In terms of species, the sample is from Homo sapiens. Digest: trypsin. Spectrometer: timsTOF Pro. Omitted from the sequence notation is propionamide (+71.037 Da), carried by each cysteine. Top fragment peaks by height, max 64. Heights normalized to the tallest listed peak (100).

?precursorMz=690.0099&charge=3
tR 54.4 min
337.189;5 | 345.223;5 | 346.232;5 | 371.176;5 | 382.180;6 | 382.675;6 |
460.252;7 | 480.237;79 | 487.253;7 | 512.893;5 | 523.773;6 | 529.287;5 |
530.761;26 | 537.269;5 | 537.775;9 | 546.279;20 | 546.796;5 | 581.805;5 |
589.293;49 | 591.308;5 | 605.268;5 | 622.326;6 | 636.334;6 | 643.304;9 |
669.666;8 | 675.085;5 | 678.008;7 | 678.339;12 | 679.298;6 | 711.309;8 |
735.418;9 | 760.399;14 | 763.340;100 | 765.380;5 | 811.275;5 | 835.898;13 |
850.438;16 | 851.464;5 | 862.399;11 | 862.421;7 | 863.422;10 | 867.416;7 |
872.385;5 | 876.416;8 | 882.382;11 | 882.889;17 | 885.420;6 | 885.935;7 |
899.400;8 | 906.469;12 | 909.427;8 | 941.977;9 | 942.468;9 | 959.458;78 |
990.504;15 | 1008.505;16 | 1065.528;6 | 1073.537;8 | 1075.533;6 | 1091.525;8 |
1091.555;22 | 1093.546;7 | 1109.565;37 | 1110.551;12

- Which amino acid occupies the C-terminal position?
  R (arginine).

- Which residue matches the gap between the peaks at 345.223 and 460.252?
  Spacing 115.029 -> aspartate (D), residue mass 115.027.

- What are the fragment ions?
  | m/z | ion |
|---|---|
| 345.22 | y3 +IGR |
| 460.25 | y4 +D |
| 589.29 | y5 +E |
| 763.34 | y6 +C |
| 382.18 | y6++ |
| 862.40 | y7 +V |
| 959.46 | y8 +P |
| 480.24 | y8++ |
| 530.76 | y9++ +T |
| 835.90 | y15++ |
| 885.42 | y16++ +V |
| 941.98 | y17++ +L |
| 622.33 | b6 |
| 735.42 | b7 +L |
| 850.44 | b8 +D |
| 1008.51 | b10 +GT |
| 1109.57 | b11 +T |
| 876.42 | y16-H2O++ |
| 990.50 | b10-H2O |
| 1091.56 | b11-H2O |
| 546.28 | b11-H2O++ |
| 371.18 | int PVC |

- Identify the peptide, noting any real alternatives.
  {"NALVSHLDGTTPVCEDIGR": 0.99}

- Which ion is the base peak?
  The peak at m/z 763.340 comes from y6, that is, the last 6 residues (CEDIGR), charge 1+.

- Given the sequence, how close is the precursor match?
  Calculated m/z 690.0091 implies an error of +1.1 ppm.

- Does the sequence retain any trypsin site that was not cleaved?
  Missed cleavages: none.

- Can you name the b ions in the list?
  b6, b7, b8, b10 and b11.